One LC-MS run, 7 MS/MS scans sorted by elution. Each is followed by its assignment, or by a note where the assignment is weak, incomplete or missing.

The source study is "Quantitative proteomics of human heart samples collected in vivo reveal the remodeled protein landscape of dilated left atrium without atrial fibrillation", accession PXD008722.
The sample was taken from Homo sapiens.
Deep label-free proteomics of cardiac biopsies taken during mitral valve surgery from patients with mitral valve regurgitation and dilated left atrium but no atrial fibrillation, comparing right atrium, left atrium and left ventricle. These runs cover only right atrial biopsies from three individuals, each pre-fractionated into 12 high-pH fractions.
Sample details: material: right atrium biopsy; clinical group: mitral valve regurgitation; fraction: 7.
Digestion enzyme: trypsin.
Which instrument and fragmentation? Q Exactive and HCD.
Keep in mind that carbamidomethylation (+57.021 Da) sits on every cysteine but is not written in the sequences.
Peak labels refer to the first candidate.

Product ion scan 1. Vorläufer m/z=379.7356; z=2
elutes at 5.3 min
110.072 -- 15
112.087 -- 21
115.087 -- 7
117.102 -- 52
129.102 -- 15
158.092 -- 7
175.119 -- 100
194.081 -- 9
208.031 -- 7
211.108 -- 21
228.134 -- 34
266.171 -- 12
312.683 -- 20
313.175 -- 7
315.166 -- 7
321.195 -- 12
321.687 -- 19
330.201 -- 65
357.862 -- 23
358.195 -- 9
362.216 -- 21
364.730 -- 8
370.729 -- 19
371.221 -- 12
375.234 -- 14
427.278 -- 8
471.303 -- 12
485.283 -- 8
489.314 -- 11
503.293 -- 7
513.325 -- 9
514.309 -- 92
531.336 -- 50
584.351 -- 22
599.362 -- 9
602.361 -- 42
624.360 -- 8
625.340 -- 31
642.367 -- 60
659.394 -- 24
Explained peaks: -
Interpretation: not identified

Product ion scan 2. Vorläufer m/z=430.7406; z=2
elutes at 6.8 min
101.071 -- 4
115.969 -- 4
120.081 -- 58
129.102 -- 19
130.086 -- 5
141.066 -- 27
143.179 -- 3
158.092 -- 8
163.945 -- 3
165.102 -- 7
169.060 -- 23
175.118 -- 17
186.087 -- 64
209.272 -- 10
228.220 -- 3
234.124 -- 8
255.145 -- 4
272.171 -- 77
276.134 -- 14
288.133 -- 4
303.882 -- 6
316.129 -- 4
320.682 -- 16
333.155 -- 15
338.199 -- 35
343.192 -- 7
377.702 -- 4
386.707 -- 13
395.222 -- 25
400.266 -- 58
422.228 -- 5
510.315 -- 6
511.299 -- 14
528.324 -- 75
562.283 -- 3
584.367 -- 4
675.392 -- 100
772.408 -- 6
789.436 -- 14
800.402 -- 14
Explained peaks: 675.39 y5, 528.32 y4, 186.09 b2, 120.08 imm. F, 338.20 y5²⁺, 169.06 b2-NH3, 175.12 y1, 333.16 b3, 276.13 internal QF, 511.30 y4-NH3, 158.09 a2, 510.32 y4-H2O, 422.23 precursor-NH3²⁺, 316.13 b3-NH3, 101.07 imm. Q
Interpretation: GQFPQKR
Reliability: less likely
Not ruled out: -

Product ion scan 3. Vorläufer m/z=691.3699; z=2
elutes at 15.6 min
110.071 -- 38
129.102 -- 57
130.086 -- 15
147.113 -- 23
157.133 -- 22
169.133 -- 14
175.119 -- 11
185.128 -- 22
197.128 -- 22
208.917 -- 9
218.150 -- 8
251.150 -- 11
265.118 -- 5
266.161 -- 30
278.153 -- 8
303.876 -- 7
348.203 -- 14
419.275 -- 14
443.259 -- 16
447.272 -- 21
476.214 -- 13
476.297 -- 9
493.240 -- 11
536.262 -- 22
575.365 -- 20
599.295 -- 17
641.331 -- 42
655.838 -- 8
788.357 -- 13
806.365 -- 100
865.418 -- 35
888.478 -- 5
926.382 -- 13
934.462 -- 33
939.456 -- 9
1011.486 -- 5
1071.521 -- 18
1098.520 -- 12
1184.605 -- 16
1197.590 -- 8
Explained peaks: -
Interpretation: not identified

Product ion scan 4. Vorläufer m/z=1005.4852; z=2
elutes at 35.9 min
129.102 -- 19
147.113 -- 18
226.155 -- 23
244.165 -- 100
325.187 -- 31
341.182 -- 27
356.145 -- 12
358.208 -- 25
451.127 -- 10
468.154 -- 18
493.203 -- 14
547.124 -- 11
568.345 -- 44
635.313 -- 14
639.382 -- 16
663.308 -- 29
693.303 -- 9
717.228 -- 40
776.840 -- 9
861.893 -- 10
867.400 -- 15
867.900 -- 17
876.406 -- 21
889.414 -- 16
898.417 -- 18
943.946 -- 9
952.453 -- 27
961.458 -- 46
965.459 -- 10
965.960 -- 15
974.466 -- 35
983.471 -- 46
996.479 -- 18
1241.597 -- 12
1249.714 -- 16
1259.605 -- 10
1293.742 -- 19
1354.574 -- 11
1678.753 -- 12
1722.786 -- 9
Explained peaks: -
Interpretation: unassigned

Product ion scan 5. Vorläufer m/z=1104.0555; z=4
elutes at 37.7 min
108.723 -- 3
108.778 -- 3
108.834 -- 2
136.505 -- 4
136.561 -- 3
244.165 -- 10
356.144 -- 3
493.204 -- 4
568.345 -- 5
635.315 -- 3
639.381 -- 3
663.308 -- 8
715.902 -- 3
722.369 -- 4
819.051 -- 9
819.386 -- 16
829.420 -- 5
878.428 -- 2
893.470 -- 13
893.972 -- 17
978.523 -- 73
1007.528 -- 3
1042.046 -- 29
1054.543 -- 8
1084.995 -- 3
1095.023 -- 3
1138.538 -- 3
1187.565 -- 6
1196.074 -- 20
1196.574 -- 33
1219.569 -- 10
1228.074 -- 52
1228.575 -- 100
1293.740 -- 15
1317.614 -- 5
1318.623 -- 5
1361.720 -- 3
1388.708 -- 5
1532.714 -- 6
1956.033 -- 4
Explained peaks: -
Interpretation: no confident match

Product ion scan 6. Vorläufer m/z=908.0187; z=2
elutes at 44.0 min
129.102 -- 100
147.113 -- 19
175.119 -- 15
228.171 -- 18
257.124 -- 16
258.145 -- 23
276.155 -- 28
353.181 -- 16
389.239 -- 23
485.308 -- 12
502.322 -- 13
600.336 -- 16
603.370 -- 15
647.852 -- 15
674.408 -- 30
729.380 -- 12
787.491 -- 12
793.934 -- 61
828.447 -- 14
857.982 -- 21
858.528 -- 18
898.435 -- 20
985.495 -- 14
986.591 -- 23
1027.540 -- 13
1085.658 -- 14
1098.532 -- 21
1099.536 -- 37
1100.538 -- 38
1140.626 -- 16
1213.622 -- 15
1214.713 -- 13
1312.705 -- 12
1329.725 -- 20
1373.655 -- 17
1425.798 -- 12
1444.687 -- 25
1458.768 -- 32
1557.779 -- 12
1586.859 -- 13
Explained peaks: -
Interpretation: no reliable match

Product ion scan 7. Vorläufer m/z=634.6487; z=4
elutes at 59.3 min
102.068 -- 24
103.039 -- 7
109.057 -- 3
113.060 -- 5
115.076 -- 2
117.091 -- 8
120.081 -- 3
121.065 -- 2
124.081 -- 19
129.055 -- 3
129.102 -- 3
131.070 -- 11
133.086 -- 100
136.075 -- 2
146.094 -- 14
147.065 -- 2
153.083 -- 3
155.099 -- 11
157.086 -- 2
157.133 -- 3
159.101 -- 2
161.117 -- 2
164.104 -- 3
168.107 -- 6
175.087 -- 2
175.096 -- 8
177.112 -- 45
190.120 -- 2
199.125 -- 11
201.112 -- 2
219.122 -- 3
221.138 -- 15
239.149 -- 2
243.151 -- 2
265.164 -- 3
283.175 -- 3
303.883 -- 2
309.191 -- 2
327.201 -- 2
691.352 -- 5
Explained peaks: -
Interpretation: unidentified